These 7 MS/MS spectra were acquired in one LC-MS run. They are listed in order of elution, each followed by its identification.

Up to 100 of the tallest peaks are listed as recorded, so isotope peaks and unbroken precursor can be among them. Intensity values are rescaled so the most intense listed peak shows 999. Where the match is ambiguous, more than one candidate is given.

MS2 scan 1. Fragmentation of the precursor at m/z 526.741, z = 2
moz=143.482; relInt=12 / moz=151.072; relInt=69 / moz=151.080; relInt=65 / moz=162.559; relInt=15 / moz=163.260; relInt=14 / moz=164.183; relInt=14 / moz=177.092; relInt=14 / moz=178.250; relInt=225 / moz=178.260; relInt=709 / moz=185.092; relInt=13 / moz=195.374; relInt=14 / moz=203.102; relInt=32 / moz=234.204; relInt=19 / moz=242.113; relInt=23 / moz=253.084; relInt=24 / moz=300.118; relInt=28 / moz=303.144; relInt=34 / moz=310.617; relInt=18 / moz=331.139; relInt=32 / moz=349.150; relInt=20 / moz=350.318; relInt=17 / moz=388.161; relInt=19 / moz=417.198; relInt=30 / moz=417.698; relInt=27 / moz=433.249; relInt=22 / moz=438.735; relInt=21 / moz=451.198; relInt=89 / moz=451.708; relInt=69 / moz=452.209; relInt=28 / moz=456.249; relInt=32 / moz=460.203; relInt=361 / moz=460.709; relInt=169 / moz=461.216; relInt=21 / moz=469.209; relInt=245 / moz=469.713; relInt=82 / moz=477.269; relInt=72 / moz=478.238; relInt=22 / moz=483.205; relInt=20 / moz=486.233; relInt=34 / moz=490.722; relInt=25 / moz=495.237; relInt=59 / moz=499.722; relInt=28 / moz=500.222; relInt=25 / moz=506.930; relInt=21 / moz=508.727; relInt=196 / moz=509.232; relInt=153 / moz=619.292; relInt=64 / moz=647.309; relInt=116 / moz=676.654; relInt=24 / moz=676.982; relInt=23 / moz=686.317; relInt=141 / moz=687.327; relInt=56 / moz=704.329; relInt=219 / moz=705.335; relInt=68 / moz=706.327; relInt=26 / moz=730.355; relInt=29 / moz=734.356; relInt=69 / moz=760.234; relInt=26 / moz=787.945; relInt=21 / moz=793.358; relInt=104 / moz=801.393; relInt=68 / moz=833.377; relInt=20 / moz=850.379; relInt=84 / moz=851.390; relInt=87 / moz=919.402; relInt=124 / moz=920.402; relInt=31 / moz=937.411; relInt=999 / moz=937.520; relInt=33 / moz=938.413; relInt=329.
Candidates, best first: {"GGSFGGRSSGSP": "99%"}
Organism: Homo sapiens
Peaks accounted for:
203.102 → y2+
647.309 → y7+
704.329 → y8+
349.150 → b4+
619.292 → b7+
706.327 → b8+
793.358 → b9+
850.379 → b10+
937.411 → b11+
469.209 → b11++
185.092 → y2-H2O+
242.113 → y3-H2O+
686.317 → y8-H2O+
417.198 → y9-H2O++
331.139 → b4-H2O+
388.161 → b5-H2O+
919.402 → b11-H2O+
460.203 → b11-H2O++
417.698 → y9-H2O++ isotope
460.709 → b11-H2O++ isotope
469.713 → b11++ isotope
687.327 → y8-H2O+ isotope
705.335 → y8+ isotope
851.390 → b10+ isotope
920.402 → b11-H2O+ isotope
938.413 → b11+ isotope

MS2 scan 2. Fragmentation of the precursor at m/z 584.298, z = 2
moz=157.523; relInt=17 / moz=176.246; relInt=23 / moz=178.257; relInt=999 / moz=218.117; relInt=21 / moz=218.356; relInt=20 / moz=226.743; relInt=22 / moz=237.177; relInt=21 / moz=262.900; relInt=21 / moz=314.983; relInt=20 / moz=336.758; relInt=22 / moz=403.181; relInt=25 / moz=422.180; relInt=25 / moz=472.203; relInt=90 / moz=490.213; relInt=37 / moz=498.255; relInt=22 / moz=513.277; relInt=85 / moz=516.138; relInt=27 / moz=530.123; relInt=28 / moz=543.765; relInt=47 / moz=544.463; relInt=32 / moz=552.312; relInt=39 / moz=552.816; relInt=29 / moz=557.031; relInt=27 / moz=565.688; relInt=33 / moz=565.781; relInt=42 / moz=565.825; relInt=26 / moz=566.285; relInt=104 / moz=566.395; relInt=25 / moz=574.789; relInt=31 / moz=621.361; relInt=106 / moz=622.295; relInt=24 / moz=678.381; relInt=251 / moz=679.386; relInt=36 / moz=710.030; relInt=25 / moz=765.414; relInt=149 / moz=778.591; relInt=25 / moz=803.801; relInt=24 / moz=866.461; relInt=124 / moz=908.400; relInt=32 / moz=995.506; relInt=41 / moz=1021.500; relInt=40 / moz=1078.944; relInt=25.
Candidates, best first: {"ATETSGPTYIK": "99%"}
Organism: Homo sapiens
Peaks accounted for:
621.361 → y5+
678.381 → y6+
765.414 → y7+
866.461 → y8+
995.506 → y9+
498.255 → y9++
403.181 → b4+
490.213 → b5+
908.400 → b9+
472.203 → b5-H2O+
679.386 → y6+ isotope

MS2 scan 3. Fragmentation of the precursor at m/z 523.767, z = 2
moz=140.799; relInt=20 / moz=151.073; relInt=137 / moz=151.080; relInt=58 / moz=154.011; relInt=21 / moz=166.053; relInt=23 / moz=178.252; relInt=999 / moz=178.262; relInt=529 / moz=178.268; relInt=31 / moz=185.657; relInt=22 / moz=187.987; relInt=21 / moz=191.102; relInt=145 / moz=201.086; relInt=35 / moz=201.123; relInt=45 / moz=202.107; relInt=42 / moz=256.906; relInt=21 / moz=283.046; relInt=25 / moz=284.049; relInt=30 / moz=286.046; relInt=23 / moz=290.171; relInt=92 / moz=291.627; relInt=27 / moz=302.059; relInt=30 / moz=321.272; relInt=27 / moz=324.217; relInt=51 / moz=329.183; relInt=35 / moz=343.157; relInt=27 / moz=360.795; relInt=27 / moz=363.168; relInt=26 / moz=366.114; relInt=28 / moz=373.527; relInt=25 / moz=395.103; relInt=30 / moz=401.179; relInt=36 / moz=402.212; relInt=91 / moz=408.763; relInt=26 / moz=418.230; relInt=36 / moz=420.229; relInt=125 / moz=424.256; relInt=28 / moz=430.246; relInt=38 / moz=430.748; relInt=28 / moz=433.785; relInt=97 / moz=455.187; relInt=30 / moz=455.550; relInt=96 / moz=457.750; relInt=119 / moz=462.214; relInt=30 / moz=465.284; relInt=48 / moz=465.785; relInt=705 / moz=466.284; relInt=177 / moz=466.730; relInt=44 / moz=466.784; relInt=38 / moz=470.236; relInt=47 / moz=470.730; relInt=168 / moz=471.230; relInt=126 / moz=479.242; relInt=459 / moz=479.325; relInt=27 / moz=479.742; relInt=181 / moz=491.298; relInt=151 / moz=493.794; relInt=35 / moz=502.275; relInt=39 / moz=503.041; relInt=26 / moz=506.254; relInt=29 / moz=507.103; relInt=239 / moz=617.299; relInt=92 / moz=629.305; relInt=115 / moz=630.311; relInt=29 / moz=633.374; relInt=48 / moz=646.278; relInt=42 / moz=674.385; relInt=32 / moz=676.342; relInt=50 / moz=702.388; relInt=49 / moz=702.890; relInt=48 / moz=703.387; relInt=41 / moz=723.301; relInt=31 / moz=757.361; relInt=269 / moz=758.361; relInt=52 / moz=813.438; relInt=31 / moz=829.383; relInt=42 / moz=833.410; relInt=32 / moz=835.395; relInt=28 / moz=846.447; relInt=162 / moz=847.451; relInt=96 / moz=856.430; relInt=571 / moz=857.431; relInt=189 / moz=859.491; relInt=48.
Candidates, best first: {"AEKNWQVTA": "99%"}
Organism: Homo sapiens
Peaks accounted for:
191.102 → y2+
290.171 → y3+
418.230 → y4+
846.447 → y7+
201.086 → b2+
329.183 → b3+
629.305 → b5+
757.361 → b6+
856.430 → b7+
479.242 → b8++
470.236 → b8-H2O++
470.730 → b8-NH3++
471.230 → b8-NH3++ isotope
479.742 → b8++ isotope
630.311 → b5+ isotope
758.361 → b6+ isotope
847.451 → y7+ isotope
857.431 → b7+ isotope

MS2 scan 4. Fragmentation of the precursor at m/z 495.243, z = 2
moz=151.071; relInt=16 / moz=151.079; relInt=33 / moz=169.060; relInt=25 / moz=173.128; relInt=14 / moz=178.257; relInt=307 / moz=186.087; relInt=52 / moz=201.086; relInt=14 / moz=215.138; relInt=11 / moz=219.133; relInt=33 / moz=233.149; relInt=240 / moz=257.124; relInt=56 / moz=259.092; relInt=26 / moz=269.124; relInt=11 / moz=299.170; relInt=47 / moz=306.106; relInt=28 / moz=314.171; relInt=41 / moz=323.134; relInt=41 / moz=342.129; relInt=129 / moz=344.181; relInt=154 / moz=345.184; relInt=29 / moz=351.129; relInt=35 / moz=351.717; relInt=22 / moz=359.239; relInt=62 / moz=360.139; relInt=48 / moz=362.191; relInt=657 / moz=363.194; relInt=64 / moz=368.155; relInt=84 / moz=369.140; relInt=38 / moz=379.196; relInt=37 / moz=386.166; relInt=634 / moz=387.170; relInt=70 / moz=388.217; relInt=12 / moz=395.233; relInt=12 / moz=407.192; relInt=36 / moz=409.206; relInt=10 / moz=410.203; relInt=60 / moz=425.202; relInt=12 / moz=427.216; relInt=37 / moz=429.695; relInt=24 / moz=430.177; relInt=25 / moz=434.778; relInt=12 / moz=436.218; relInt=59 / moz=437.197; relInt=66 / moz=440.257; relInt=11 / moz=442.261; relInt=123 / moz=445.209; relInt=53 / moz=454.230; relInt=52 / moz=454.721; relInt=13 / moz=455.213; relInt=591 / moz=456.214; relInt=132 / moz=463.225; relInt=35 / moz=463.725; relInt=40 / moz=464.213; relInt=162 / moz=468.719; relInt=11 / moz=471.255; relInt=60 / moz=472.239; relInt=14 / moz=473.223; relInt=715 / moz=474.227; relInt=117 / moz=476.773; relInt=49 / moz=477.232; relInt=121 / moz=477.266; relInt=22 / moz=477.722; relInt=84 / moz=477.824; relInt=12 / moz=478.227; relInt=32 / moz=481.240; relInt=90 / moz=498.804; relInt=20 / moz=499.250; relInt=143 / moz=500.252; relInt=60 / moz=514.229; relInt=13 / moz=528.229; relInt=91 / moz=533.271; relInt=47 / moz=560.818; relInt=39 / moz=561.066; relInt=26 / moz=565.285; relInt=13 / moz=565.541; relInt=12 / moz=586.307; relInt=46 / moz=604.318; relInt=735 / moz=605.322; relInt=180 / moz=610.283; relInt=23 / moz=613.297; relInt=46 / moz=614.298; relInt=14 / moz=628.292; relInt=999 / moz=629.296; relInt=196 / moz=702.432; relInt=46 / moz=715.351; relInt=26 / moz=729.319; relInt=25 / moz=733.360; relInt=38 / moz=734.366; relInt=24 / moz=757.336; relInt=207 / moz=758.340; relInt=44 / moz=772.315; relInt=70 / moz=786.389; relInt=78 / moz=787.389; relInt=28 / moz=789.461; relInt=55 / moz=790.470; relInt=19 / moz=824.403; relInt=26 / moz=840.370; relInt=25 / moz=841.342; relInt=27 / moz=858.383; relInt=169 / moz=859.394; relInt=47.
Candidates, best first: {"GQAEIEETL": "99%"}
Organism: Homo sapiens
Peaks accounted for:
233.149 → y2+
362.191 → y3+
604.318 → y5+
733.360 → y6+
186.087 → b2+
257.124 → b3+
386.166 → b4+
499.250 → b5+
628.292 → b6+
757.336 → b7+
858.383 → b8+
215.138 → y2-H2O+
344.181 → y3-H2O+
473.223 → y4-H2O+
586.307 → y5-H2O+
715.351 → y6-H2O+
786.389 → y7-H2O+
169.060 → b2-NH3+
368.155 → b4-H2O+
369.140 → b4-NH3+
481.240 → b5-H2O+
610.283 → b6-H2O+
840.370 → b8-H2O+
471.255 → a5+
201.086 → internal AE
259.092 → internal EE
314.171 → internal AEI
342.129 → internal EET-H2O
360.139 → internal EET
345.184 → y3-H2O+ isotope
363.194 → y3+ isotope
387.170 → b4+ isotope
474.227 → y4-H2O+ isotope
500.252 → b5+ isotope
605.322 → y5+ isotope
629.296 → b6+ isotope
734.366 → y6+ isotope
758.340 → b7+ isotope
787.389 → y7-H2O+ isotope

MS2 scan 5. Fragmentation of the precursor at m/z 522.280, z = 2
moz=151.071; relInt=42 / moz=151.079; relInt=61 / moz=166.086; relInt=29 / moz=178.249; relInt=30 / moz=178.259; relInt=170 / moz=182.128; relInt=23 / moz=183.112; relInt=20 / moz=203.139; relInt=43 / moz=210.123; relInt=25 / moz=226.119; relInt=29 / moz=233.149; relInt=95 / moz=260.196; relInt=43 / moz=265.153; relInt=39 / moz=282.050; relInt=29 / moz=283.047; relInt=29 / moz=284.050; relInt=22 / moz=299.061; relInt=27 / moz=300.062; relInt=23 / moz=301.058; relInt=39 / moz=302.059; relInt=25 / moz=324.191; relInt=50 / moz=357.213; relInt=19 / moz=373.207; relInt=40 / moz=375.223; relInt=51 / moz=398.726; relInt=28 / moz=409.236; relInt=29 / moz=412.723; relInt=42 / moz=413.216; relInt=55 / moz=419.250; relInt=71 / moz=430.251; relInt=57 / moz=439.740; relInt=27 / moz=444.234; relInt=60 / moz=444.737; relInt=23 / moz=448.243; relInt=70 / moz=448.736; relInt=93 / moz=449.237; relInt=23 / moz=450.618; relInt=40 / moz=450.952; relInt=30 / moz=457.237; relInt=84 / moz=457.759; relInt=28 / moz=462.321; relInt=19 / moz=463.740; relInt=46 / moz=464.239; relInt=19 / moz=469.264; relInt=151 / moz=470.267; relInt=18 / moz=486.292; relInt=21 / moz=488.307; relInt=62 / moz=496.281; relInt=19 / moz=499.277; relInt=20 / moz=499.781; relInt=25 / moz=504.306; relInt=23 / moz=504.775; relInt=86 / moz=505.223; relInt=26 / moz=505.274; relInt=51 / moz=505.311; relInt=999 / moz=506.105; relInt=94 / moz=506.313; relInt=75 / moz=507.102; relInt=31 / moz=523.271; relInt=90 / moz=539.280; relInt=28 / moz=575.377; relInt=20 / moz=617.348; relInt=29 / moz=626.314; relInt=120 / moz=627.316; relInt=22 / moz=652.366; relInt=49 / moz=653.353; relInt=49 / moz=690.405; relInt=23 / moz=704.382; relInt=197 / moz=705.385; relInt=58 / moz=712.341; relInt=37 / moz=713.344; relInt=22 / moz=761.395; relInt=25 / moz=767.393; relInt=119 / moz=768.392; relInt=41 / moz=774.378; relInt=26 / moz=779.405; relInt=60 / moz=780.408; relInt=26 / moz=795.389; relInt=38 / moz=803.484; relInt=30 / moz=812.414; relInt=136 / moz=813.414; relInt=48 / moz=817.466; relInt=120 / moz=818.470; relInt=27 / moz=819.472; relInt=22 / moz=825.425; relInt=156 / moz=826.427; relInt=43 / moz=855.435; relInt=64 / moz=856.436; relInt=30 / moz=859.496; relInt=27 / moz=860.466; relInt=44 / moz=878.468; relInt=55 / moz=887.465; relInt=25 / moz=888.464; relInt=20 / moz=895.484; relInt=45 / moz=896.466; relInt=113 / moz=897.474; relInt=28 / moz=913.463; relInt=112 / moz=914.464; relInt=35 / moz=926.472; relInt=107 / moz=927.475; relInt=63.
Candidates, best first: {"EPLAPRDVF": "90%"}
Organism: Homo sapiens
Peaks accounted for:
166.086 → y1+
265.153 → y2+
704.382 → y6+
817.466 → y7+
409.236 → y7++
457.759 → y8++
779.405 → b7+
878.468 → b8+
439.740 → b8++
761.395 → b7-H2O+
860.466 → b8-H2O+
705.385 → y6+ isotope
780.408 → b7+ isotope
818.470 → y7+ isotope
819.472 → y7+ 2nd isotope
Likely interfering peptide: GVIDGHIYAV, 2+, precursor 522.28. Ions: y7+ 774.378, b8+ 855.435, y8+ 887.465, b9+ 926.472

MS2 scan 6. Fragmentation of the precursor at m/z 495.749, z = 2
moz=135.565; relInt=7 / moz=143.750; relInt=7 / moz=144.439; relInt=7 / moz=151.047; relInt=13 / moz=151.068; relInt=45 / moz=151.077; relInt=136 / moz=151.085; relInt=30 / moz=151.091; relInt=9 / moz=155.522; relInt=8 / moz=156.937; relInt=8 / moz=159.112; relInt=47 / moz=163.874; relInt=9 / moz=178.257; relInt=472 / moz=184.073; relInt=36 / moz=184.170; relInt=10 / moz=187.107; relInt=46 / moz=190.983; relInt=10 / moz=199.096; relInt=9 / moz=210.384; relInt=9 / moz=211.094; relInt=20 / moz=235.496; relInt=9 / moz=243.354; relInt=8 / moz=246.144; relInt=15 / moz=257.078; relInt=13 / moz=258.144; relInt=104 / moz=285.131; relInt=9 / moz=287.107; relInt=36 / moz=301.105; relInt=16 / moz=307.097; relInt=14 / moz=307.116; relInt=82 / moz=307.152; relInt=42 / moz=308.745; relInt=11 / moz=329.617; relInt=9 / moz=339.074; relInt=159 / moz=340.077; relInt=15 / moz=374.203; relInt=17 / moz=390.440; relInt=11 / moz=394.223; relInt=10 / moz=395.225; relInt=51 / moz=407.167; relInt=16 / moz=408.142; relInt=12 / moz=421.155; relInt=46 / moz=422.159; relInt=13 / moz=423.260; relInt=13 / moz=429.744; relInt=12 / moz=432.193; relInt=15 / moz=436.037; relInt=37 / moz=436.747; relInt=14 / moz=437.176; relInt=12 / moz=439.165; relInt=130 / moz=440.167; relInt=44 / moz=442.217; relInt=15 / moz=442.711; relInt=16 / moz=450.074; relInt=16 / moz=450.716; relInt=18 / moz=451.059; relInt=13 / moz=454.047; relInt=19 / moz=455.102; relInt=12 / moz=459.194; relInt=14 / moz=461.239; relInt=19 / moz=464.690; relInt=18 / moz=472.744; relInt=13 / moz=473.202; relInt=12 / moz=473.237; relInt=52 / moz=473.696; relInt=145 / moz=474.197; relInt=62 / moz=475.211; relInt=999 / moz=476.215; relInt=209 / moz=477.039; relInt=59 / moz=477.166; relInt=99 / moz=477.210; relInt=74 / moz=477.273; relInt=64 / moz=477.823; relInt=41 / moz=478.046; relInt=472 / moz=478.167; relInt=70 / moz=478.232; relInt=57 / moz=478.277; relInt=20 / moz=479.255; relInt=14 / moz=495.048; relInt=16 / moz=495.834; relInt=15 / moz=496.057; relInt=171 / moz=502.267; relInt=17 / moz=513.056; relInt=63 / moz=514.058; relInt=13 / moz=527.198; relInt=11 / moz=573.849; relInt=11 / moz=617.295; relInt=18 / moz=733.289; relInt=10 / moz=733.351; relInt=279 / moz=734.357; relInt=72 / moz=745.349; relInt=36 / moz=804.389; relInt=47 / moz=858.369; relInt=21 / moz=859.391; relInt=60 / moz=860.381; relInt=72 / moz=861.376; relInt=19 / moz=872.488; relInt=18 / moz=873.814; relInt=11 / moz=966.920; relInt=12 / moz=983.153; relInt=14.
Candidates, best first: {"SVAPFDQNL": "90%"}
Organism: Homo sapiens
Peaks accounted for:
246.144 → y2+
374.203 → y3+
733.351 → y6+
804.389 → y7+
187.107 → b2+
258.144 → b3+
502.267 → b5+
617.295 → b6+
745.349 → b7+
859.391 → b8+
159.112 → a2+
734.357 → y6+ isotope

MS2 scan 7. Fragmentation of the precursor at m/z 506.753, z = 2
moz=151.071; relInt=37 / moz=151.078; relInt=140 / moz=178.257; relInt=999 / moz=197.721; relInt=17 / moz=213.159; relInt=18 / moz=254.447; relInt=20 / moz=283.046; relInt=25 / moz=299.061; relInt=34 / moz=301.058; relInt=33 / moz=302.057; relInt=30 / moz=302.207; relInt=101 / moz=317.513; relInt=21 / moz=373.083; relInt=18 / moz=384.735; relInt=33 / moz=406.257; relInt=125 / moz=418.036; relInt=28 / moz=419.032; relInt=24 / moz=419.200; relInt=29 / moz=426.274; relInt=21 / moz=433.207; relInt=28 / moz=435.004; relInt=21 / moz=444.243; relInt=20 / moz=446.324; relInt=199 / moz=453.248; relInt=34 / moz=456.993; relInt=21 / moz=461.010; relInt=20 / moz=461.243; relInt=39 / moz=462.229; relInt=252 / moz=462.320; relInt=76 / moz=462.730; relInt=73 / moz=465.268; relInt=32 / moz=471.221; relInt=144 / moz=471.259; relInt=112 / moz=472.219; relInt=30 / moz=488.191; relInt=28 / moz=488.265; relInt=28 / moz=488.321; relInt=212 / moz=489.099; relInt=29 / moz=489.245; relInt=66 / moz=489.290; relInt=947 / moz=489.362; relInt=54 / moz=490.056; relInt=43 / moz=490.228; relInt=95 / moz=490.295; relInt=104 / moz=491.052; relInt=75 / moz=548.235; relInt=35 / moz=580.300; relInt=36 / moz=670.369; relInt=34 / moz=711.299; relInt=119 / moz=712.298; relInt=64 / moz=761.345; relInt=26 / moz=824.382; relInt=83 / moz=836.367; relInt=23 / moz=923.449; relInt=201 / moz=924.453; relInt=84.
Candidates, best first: {"GEVFDYLVA": "90%"}
Peaks accounted for:
302.207 → y3+
465.268 → y4+
580.300 → y5+
433.207 → b4+
548.235 → b5+
711.299 → b6+
824.382 → b7+
923.449 → b8+
712.298 → b6+ isotope
924.453 → b8+ isotope

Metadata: Sample: Homo sapiens. Recorded for this sample: material: brain tumor tissue; clinical group: medulloblastoma; extract: HLA class I immunoprecipitation (W6/32). No protease was added before measurement. Measured on Orbitrap Fusion Lumos (CID).